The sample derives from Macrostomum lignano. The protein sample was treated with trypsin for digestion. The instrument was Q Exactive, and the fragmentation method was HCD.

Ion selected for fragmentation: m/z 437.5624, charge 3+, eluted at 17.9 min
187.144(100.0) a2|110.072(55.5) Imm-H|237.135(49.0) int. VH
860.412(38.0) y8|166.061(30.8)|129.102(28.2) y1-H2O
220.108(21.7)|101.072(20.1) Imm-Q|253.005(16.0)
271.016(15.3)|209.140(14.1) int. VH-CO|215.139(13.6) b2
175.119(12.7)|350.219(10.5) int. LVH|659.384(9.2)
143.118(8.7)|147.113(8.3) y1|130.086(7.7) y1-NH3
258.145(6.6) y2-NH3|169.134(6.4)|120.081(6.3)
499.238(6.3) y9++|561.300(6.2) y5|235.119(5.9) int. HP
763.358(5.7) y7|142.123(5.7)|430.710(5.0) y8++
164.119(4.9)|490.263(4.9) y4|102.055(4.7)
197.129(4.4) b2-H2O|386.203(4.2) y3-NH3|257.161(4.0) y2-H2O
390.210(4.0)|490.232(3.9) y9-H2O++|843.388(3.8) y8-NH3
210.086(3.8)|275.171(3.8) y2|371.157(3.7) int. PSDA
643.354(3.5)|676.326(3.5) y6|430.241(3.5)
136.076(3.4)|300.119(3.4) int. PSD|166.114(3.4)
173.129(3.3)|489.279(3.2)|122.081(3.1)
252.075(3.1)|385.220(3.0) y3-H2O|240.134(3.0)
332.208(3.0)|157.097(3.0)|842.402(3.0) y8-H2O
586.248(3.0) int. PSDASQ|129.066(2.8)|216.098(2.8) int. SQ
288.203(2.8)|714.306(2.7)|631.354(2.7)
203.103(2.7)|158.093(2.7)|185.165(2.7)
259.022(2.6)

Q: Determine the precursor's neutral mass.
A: Computed: 1309.665 Da. Method: (m/z − 1.00728) × 3.

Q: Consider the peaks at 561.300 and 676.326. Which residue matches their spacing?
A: The gap equals 115.026 and corresponds to aspartate (D), which has a residue mass of 115.027.

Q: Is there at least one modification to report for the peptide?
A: No modifications to list.

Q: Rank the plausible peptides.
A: TLVHPSDASQQK [almost certain, 99%]

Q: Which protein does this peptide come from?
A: Hypoxia up-regulated protein 1 (A0A1I8IAH5), residues 1876 to 1887 (other genes whose proteins hold it: 5).

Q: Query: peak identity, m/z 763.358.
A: m/z 763.358 is labelled y7, which refers to the last 7 residues (SDASQQK), charge 1+.